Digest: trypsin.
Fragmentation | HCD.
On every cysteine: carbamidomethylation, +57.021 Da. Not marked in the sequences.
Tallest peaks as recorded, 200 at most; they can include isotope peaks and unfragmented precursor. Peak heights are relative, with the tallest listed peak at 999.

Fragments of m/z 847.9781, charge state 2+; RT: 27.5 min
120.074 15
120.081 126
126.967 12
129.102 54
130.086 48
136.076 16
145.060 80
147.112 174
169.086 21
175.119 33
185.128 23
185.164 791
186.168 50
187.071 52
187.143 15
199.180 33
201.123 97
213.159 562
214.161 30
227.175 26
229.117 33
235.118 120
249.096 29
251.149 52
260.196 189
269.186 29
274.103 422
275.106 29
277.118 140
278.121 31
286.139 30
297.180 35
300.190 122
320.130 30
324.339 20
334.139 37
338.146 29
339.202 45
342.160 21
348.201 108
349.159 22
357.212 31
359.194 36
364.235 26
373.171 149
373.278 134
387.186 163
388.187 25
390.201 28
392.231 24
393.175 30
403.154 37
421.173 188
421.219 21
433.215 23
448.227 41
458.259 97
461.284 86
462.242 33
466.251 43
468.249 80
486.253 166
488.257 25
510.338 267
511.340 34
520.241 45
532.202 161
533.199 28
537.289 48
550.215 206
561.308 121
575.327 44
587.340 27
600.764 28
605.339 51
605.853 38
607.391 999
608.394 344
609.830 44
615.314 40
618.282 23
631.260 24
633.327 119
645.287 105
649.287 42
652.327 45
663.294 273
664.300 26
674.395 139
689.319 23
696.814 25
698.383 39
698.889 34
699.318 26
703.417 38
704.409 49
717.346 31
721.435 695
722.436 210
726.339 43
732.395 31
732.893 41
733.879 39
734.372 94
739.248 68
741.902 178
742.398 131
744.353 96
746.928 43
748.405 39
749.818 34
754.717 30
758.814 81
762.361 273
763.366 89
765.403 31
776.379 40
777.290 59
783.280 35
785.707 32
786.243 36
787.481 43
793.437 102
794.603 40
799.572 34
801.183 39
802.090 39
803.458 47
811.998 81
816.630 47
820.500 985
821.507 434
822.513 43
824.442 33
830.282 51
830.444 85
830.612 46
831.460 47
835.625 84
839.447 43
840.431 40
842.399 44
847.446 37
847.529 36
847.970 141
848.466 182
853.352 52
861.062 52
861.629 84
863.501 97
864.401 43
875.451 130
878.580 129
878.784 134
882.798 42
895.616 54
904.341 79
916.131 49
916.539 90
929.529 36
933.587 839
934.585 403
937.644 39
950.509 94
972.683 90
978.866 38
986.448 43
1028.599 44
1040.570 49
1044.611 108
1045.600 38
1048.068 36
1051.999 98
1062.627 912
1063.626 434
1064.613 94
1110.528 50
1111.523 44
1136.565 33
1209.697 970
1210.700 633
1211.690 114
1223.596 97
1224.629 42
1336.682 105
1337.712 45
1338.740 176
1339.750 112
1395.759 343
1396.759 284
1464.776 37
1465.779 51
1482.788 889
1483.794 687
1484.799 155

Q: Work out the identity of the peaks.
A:
147.112	y1
260.196	y2
373.278	y3
510.338	y4
607.391	y5
721.435	y6
820.500	y7
933.587	y8
1062.627	y9
1209.697	y10
1338.740	y11
1395.759	y12
698.383	y12(2+)
1482.788	y13
741.902	y13(2+)
213.159	b2
300.190	b3
357.212	b4
486.253	b5
633.327	b6
762.361	b7
875.451	b8
129.102	y1-H2O
130.086	y1-NH3
704.409	y6-NH3
1045.600	y9-NH3
1464.776	y13-H2O
1465.779	y13-NH3
732.893	y13-H2O(2+)
339.202	b4-H2O
468.249	b5-H2O
615.314	b6-H2O
744.353	b7-H2O
185.164	a2
458.259	a5
734.372	a7
847.970	precursor(2+)
145.060	int SG
187.071	int GE
199.180	int LL-CO
201.123	int LS
227.175	int LL
235.118	int PH
251.149	int HL
274.103	int SGE
277.118	int EF
334.139	int GEF
348.201	int PHL
349.159	int NPH
364.235	int HLL
387.186	int LSGE
390.201	int FQ[Deamidated]I
421.173	int SGEF
448.227	int VNPH
461.284	int PHLL
462.242	int NPHL
120.081	imm F
186.168	a2 isotope
214.161	b2 isotope
275.106	int SGE isotope
278.121	int EF isotope
388.187	int LSGE isotope
511.340	y4 isotope
608.394	y5 isotope
698.889	y12(2+) isotope
722.436	y6 isotope
742.398	y13(2+) isotope
763.366	b7 isotope
821.507	y7 isotope
822.513	y7 2nd isotope
848.466	precursor(2+) isotope
934.585	y8 isotope
1063.626	y9 isotope
1210.700	y10 isotope
1339.750	y11 isotope
1396.759	y12 isotope
1483.794	y13 isotope
1484.799	y13 2nd isotope

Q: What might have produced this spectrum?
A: VLSGEFQ[Deamidated]IVNPHLLK, probability 0.99

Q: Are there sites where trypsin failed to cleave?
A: No missed sites.